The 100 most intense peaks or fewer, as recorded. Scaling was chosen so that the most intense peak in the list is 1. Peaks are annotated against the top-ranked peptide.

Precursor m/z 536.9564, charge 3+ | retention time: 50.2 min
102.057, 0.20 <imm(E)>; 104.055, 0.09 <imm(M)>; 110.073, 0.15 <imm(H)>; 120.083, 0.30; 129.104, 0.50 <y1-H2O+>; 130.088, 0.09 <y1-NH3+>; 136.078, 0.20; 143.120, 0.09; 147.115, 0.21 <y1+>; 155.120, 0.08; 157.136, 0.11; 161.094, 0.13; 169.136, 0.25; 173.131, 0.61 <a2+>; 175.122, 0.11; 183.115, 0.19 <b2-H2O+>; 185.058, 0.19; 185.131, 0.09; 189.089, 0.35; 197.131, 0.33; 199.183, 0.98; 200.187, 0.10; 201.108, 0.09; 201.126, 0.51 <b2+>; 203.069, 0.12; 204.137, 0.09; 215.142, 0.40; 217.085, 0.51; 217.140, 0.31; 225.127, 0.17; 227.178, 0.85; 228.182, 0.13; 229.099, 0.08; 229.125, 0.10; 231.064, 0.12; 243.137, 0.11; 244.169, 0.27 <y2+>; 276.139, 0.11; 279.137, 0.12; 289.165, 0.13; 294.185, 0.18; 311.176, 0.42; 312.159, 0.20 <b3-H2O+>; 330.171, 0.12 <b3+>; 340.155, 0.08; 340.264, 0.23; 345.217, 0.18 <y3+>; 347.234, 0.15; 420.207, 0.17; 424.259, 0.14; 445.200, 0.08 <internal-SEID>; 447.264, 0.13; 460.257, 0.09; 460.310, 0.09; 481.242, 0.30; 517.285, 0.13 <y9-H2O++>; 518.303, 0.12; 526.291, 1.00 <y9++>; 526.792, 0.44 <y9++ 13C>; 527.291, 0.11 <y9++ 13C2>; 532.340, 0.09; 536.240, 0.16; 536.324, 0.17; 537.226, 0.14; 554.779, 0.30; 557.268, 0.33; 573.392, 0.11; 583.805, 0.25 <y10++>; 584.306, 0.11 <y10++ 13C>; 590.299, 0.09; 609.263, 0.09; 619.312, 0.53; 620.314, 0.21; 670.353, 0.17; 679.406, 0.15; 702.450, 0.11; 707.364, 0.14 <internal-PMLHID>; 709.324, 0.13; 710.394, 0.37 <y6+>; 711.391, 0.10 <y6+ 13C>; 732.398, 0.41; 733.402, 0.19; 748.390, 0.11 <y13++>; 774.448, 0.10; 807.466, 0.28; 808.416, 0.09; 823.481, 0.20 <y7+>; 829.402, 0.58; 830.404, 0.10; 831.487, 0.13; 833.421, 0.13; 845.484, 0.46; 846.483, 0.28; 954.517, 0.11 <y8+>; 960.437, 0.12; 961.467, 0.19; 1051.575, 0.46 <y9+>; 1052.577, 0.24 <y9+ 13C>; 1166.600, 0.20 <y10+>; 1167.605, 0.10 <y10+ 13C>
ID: LSEIDPMLHIDTPK (prob. 99%)
PTMs: none | Chemical formula: C71H117N17O23S | Calculated monoisotopic mass: 1607.8229 Da | Mass error: +15.2 ppm | Bond coverage: 11 of 13 | Protein's organism: Carnobacterium maltaromaticum | Precursor neutral mass: 1607.847 Da | Order not shown by the fragments: H9-D11
Probable second peptide in the scan: DDNSAFGAYLHMGGR (3+), giving 175.12 (y1+) | 231.06 (b2+) | 289.17 (y3+) | 420.21 (y4+) | 557.27 (y5+) | 670.35 (y6+) | 833.42 (y7+)

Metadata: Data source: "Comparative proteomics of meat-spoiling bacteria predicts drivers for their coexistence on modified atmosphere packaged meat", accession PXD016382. Conditions of this sample: material: bacterial cells; medium: meat simulation medium; time: exponential growth phase. Peptides were generated by digestion with trypsin. Instrument used: Q Exactive HF-X. Fragmentation used: HCD.